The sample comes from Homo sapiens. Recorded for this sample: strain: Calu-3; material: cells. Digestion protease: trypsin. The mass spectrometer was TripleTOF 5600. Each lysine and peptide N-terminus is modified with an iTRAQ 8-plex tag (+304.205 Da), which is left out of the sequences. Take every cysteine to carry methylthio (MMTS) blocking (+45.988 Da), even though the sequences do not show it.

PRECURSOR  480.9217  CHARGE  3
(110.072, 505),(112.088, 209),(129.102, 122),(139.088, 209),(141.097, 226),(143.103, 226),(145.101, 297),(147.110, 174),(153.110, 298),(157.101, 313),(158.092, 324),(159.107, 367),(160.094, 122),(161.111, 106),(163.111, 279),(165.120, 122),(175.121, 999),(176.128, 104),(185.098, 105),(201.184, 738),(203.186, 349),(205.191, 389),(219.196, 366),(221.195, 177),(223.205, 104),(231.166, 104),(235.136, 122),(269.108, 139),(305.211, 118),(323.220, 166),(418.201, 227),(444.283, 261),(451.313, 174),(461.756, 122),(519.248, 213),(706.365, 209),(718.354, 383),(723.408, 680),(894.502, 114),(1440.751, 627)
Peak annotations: 175.121 y1 | 418.201 y4 | 519.248 y5 | 718.354 y7 | 723.408 b3 | 461.756 b5²⁺ | 158.092 y1-NH3 | 1440.751 parent | 112.088 imm. R-NH3 | 305.211 tag ion
ID: RFDAQTGADR (fairly high, 90%)
PTMs: only the fixed ones
Elemental formula: C53[13C]7H97N20[15N]O20
Monoisotopic mass: 1439.7424 Da
Error: +0.6 ppm
Backbone bonds with an ion: 4 of 9
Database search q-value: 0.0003
From protein: 26S proteasome regulatory subunit 6B (PSMC4, P43686)
Location: 274-283
Taxon: Homo sapiens
Measured neutral mass: 1439.743 Da
Order not fixed by the main ion series: R1-D3, A4-Q5, G7-D9